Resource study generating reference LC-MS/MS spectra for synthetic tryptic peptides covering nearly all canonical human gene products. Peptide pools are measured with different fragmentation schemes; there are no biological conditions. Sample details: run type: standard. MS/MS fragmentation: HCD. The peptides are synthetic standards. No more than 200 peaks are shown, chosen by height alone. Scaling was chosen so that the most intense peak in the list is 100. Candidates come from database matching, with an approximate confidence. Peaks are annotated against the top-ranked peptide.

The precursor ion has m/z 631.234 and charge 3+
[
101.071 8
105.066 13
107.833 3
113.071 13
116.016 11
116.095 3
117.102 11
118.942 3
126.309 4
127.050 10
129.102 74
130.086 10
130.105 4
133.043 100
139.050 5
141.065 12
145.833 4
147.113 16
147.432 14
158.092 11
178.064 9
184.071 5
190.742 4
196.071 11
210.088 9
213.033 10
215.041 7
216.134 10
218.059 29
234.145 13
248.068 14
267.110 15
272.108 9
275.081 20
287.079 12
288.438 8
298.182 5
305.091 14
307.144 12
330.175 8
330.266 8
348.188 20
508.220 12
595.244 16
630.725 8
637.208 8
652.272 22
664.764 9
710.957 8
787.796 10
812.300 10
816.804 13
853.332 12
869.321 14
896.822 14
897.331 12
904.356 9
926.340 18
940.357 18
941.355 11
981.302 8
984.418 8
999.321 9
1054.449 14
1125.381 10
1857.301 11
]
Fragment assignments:
- 147.113: y1 +K
- 234.145: y2 +S
- 348.188: y4 +GG
- 508.220: y5 +C[Carbamidomethyl]
- 595.244: y6 +S
- 652.272: y7 +G
- 812.300: y8 +C[Carbamidomethyl]
- 869.321: y9 +G
- 926.340: y10 +G
- 1054.449: y11 +K
- 129.102: y1-H2O
- 130.086: y1-NH3
- 216.134: y2-H2O
- 330.175: y4-H2O
- 305.091: a3
- 275.081: internal-C[Carbamidomethyl]GG
- 133.043: immonium C(cam)
- 130.105: y1-H2O+i
Assignment: GDC[Carbamidomethyl]GSC[Carbamidomethyl]GGSKGGC[Carbamidomethyl]GSC[Carbamidomethyl]GGSK
Match confidence: probable
PTMs: carbamidomethylation on C3, carbamidomethylation on C6, carbamidomethylation on C13 and carbamidomethylation on C16
Molecular formula: C66H110N26O31S4
Matched intensity: 46%
Bonds covered: 10 of 19
Neutral mass: 1890.680 Da
Order not fixed by the main ion series: G1-S9